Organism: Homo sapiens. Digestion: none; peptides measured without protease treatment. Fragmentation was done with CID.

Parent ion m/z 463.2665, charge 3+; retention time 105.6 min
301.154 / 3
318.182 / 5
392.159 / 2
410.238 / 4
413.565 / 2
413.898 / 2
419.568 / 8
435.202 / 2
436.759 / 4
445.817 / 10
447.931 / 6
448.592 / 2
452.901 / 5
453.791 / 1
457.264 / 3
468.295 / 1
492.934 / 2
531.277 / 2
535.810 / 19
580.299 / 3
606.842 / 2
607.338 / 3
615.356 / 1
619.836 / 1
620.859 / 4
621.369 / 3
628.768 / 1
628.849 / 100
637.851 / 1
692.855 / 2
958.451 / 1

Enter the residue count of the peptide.
11 residues in total.

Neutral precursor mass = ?
A neutral mass of 1386.778 Da follows from (m/z − 1.00728) × 3.

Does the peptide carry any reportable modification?
Modifications to report: none.

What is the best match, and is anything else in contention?
LPYRRSVPTWL (near certain)

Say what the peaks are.
y2 318.18; b7++ 436.76; precursor-H2O+++ 457.26; b9++ 535.81; y5 615.36; b10++ 628.85; y10++ 637.85

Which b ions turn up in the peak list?
b7, b9 and b10.